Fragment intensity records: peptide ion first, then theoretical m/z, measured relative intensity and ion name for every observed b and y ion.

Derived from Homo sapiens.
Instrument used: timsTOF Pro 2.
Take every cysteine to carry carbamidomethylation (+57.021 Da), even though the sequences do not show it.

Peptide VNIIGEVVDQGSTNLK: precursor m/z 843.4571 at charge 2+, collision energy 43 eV
1) (214.119, 410) "b2"
2) (327.203, 466) "b3"
3) (374.240, 385) "y3"
4) (440.287, 416) "b4"
5) (475.287, 689) "y4"
6) (497.308, 428) "b5"
7) (562.320, 447) "y5"
8) (619.341, 137) "y6"
9) (626.351, 534) "b6"
10) (725.419, 441) "b7"
11) (747.400, 578) "y7"
12) (824.488, 323) "b8"
13) (862.427, 571) "y8"
14) (939.515, 230) "b9"
15) (961.495, 1000) "y9"
16) (1060.563, 360) "y10"
17) (1067.573, 342) "b10"
18) (1189.606, 248) "y11"
19) (1246.627, 733) "y12"
20) (1359.711, 348) "y13"
21) (1472.796, 280) "y14"
22) (1539.801, 56) "b15"

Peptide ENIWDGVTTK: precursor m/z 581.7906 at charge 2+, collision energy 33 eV
1) (248.160, 1000) "y2"
2) (349.208, 474) "y3"
3) (505.298, 610) "y5"
4) (620.325, 748) "y6"
5) (806.404, 790) "y7"
6) (919.488, 516) "y8"

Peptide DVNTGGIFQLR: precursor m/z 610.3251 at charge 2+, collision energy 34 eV
1) (288.203, 1000) "y2"
2) (329.146, 788) "b3"
3) (416.262, 504) "y3"
4) (544.236, 71) "b6"
5) (563.330, 1000) "y4"
6) (657.320, 646) "b7"
7) (676.414, 756) "y5"
8) (733.436, 771) "y6"
9) (790.457, 575) "y7"
10) (891.505, 370) "y8"
11) (1005.548, 512) "y9"

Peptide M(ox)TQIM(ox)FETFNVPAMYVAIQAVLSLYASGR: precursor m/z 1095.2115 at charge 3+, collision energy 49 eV
1) (319.172, 714) "y3"
2) (390.210, 615) "y4"
3) (490.233, 374) "b4"
4) (553.273, 1000) "y5"
5) (666.357, 330) "y6"
6) (753.389, 714) "y7"
7) (784.337, 769) "b6"
8) (866.473, 561) "y8"
9) (965.541, 527) "y9"
10) (1036.579, 747) "y10"
11) (1164.637, 736) "y11"
12) (1348.758, 319) "y13"
13) (1610.890, 758) "y15"

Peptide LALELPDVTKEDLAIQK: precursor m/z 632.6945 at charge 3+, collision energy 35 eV
1) (427.255, 516) "b4"
2) (472.774, 726) "y8++"
3) (572.377, 403) "y5"
4) (678.872, 1000) "y12++"
5) (687.404, 258) "y6"
6) (735.414, 653) "y13++"
7) (799.935, 936) "y14++"
8) (816.446, 363) "y7"
9) (856.477, 645) "y15++"
10) (944.541, 379) "y8"
11) (1045.589, 524) "y9"
12) (1144.657, 436) "y10"
13) (1324.699, 161) "b12"
14) (1356.737, 411) "y12"

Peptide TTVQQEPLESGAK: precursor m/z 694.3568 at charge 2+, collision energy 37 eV
1) (491.246, 648) "y5"
2) (558.288, 972) "b5"
3) (687.331, 310) "b6"
4) (701.383, 1000) "y7"
5) (830.425, 774) "y8"
6) (897.468, 662) "b8"
7) (958.484, 507) "y9"
8) (1086.543, 578) "y10"
9) (1185.611, 718) "y11"

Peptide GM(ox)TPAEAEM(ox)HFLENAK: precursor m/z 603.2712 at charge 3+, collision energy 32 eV
1) (403.165, 902) "b4"
2) (429.727, 804) "y7++"
3) (574.320, 1000) "y5"
4) (603.285, 480) "y10++"
5) (674.289, 863) "b12++"
6) (703.324, 814) "y12++"
7) (721.388, 363) "y6"
8) (751.851, 461) "y13++"
9) (802.375, 510) "y14++"
10) (1205.562, 529) "y10"
11) (1334.604, 745) "y11"

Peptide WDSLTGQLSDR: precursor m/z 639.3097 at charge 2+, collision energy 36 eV
1) (302.114, 598) "b2"
2) (377.178, 927) "y3"
3) (490.262, 805) "y4"
4) (675.342, 585) "y6"
5) (776.390, 1000) "y7"
6) (889.474, 744) "y8"
7) (976.506, 415) "y9"
8) (1091.533, 427) "y10"

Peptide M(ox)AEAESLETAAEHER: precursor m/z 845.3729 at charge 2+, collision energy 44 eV
1) (419.159, 737) "b4"
2) (441.220, 856) "y3"
3) (548.202, 568) "b5"
4) (635.234, 398) "b6"
5) (641.300, 475) "y5"
6) (712.337, 636) "y6"
7) (748.318, 881) "b7"
8) (813.385, 1000) "y7"
9) (942.428, 483) "y8"
10) (1055.512, 178) "y9"
11) (1142.544, 813) "y10"
12) (1342.623, 212) "y12"

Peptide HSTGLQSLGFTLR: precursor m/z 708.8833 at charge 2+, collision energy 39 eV
1) (225.098, 921) "b2"
2) (383.167, 535) "b4"
3) (496.251, 376) "b5"
4) (536.319, 604) "y4"
5) (593.341, 426) "y5"
6) (624.310, 832) "b6"
7) (706.425, 832) "y6"
8) (711.342, 99) "b7"
9) (793.457, 505) "y7"
10) (881.448, 475) "b9"
11) (921.515, 485) "y8"
12) (1034.599, 456) "y9"
13) (1091.621, 594) "y10"
14) (1129.564, 208) "b11"
15) (1192.668, 1000) "y11"
16) (1242.648, 426) "b12"
17) (1279.700, 396) "y12"